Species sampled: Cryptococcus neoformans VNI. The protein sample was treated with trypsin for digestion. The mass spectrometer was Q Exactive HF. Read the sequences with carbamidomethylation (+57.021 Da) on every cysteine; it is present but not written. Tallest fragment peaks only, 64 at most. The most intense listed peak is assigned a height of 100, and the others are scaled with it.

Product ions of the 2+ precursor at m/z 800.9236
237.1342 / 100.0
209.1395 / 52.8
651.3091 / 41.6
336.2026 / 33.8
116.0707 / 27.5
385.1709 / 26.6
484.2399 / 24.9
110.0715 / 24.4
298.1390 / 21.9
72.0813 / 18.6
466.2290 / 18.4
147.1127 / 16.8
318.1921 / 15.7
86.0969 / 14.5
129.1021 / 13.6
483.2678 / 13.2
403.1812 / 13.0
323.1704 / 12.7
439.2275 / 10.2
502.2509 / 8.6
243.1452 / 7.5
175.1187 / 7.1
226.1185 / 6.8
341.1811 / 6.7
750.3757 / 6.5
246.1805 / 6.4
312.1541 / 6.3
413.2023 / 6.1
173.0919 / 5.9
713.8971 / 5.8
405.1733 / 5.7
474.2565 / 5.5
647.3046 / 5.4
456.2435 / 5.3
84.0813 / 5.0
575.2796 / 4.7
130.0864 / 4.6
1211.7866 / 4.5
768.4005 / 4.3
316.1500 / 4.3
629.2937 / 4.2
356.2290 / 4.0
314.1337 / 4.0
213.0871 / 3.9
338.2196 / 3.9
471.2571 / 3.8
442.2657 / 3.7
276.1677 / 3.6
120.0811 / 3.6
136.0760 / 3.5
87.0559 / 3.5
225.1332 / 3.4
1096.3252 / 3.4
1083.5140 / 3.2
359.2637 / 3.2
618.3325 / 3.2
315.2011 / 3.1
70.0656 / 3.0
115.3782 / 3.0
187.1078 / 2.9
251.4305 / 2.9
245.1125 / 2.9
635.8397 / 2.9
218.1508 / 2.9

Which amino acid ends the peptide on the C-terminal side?
Lysine, symbol K.

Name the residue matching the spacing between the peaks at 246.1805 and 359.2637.
The distance between the peaks is 113.0832, which fits the residue mass of leucine or isoleucine (L/I), 113.0841.

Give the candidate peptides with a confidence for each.
HVVFGEVSSGQDLVK
Est. probability: 99%
Alternative assignments: none found

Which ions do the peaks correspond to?
Imm-V = 72.0813 | Imm-K-NH3 = 84.0813 | Imm-L/I = 86.0969 | Imm-H = 110.0715 | Imm-F = 120.0811 | y1-H2O = 129.1021 | y1-NH3 = 130.0864 | y1 = 147.1127 | VS internal = 187.1078 | a2 = 209.1395 | b2 = 237.1342 | y2 = 246.1805 | EVS-H2O internal = 298.1390 | EVS internal = 316.1500 | b3-H2O = 318.1921 | b3 = 336.2026 | y3 = 359.2637 | EVSS internal = 403.1812 | QDLV internal = 456.2435 | b4 = 483.2678 | b7 = 768.4005